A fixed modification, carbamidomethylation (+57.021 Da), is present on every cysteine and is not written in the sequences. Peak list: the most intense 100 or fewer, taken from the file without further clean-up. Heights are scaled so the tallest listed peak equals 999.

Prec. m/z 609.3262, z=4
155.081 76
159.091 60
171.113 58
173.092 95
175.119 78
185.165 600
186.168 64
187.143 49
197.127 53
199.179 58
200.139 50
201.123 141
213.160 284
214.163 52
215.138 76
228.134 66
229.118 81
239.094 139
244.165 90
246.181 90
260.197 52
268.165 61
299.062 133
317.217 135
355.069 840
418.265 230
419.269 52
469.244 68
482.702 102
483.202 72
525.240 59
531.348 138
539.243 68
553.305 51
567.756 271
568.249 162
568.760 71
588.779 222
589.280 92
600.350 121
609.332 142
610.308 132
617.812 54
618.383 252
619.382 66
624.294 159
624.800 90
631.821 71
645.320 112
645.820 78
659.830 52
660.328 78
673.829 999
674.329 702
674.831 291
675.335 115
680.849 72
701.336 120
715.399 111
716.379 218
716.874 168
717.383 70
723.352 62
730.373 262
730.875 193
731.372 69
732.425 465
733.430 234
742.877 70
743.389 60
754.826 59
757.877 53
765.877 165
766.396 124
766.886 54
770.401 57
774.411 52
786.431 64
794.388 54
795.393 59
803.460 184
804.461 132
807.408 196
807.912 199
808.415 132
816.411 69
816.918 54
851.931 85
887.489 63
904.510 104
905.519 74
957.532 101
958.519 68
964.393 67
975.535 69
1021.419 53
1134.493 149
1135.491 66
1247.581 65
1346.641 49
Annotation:
m/z 246.181: y2
m/z 317.217: y3
m/z 418.265: y4
m/z 531.348: y5
m/z 618.383: y6
m/z 732.425: y7
m/z 803.460: y8
m/z 904.510: y9
m/z 975.535: y10
m/z 213.160: b2
m/z 588.779: b10++
m/z 645.320: b11++
m/z 1346.641: b12
m/z 673.829: b12++
m/z 730.373: b13++
m/z 765.877: b14++
m/z 816.411: b15++
m/z 851.931: b16++
m/z 201.123: y4-NH3++
m/z 715.399: y7-NH3
m/z 786.431: y8-NH3
m/z 887.489: y9-NH3
m/z 957.532: y10-H2O
m/z 958.519: y10-NH3
m/z 807.408: b15-H2O++
m/z 185.165: a2
m/z 155.081: int AT-H2O
m/z 171.113: int LG
m/z 173.092: int AT
m/z 187.143: int LT-CO
m/z 197.127: int LT-H2O
m/z 215.138: int LT
m/z 229.118: int DL
m/z 186.168: a2 13C
m/z 214.163: b2 13C
m/z 419.269: y4 13C
m/z 589.280: b10++ 13C
m/z 619.382: y6 13C
m/z 645.820: b11++ 13C
m/z 674.329: b12++ 13C
m/z 674.831: b12++ 13C2
m/z 675.335: b12++ 13C3
m/z 730.875: b13++ 13C
m/z 731.372: b13++ 13C2
m/z 733.430: y7 13C
m/z 804.461: y8 13C
m/z 807.912: b15-H2O++ 13C
m/z 808.415: b15-H2O++ 13C2
m/z 816.918: b15++ 13C
m/z 905.519: y9 13C
Sequence: VILSVHCHDDLGLATANSLTAVK
Match confidence: 99%
Modifications: only the fixed ones
Formula: C105H176N30O34S
Matched intensity: 62%
Backbone bonds with an ion: 13 of 22
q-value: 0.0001
Source protein: 2-isopropylmalate synthase (leuA, O67862)
Residues: 197-219
Organism: Aquifex aeolicus
Measured neutral mass: 2433.276 Da

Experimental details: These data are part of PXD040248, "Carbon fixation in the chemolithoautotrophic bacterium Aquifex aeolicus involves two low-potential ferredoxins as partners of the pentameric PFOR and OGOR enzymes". The sample material stems from Aquifex aeolicus. Experimental condition: strain: VF5; material: cells; medium: SME mineral medium with thiosulfate under H2/CO2; time: late exponential phase; extract: total protein extract (5% SDS), S-Trap digestion. The proteins had been digested by trypsin. MS/MS on Q Exactive, fragmentation by HCD.